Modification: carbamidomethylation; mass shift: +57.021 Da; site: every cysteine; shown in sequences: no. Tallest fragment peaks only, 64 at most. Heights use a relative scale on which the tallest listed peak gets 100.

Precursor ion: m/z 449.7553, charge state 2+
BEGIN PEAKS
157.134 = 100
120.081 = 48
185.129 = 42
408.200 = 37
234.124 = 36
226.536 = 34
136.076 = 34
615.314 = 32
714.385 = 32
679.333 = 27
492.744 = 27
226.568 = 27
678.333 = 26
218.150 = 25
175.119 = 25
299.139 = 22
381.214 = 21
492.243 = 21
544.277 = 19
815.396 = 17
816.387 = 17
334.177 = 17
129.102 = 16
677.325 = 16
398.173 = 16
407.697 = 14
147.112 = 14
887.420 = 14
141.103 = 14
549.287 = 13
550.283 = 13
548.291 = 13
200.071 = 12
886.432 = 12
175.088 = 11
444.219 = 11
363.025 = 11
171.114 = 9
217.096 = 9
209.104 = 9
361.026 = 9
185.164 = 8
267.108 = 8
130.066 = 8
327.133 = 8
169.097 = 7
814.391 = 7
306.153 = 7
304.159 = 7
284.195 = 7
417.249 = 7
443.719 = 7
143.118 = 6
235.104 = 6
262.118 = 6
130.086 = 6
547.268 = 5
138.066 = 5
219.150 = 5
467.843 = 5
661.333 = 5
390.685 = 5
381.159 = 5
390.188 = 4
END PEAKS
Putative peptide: ALVAYYAK (confidence 99%)
Modifications: none; Share of listed intensity explained: 36%; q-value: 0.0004; Precursor neutral mass: 897.496 Da; Residues the ladder does not order: A1-L2
Labelled peaks:
ion	m/z
a2	157.134
b2	185.129
imm Y	136.076
y5	615.314
y6	714.385
y2	218.150
y3	381.214
y4	544.277
int(VAY)	334.177
y1-H2O	129.102
int(AYY)	398.173
y1	147.112
b3	284.195
y1-NH3	130.086
Another precursor seems to contribute: NFVPAHEMIER [z=3] - y1 175.119, b2 262.118, y2 304.159, y3 417.249, y4 548.291, y5 677.325, y6 814.391

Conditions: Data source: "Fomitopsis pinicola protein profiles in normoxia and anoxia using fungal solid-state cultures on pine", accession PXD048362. Organism: Fomitopsis pinicola. enzyme=trypsin. MS used: Orbitrap Exploris 480.